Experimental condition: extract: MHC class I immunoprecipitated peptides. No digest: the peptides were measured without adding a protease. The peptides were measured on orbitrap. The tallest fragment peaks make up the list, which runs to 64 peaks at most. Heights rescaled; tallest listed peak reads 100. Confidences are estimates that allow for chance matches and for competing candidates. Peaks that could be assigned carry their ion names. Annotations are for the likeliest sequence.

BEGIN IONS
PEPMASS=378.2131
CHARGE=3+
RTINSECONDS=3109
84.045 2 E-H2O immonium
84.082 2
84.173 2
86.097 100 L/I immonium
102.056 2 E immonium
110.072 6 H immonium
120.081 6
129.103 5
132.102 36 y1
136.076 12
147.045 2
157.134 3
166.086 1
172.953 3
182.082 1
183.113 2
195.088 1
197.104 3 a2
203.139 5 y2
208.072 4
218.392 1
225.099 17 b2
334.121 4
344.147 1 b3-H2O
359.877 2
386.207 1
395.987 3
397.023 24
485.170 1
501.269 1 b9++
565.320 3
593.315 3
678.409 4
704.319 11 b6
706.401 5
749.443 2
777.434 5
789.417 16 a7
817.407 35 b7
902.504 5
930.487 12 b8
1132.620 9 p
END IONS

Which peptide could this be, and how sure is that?
* SHHREGLLAI (very strong, 99%)

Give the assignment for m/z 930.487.
m/z 930.487, ion b8, the first 8 residues (SHHREGLL), charge 1+.